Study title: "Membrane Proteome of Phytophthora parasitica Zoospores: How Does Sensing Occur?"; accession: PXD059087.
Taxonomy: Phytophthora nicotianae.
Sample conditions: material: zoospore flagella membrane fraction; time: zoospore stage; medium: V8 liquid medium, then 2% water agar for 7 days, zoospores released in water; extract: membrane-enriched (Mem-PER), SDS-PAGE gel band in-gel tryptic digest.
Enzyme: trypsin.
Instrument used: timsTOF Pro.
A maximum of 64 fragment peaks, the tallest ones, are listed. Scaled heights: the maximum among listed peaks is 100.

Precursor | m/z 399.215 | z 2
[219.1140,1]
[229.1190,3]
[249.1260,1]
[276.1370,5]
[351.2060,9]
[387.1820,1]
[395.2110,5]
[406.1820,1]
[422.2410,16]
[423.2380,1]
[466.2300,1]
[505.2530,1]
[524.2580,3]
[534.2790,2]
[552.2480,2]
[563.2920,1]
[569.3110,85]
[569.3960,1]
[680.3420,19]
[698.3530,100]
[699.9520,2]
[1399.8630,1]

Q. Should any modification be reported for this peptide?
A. Modifications to report: none.

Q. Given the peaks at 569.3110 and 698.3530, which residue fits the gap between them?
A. A gap of 129.0420 fits glutamate (E), residue mass 129.0426.

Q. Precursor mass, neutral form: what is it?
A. Mass (neutral) 796.415 Da, computed as (m/z − 1.00728) × 2.

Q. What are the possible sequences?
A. VEFAGFK - 99%

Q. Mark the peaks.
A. 351.21 y3+, 422.24 y4+, 569.31 y5+, 698.35 y6+, 229.12 b2+, 680.34 y6-H2O+, 219.11 int FA, 276.14 int FAG

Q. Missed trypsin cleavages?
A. Count: 0.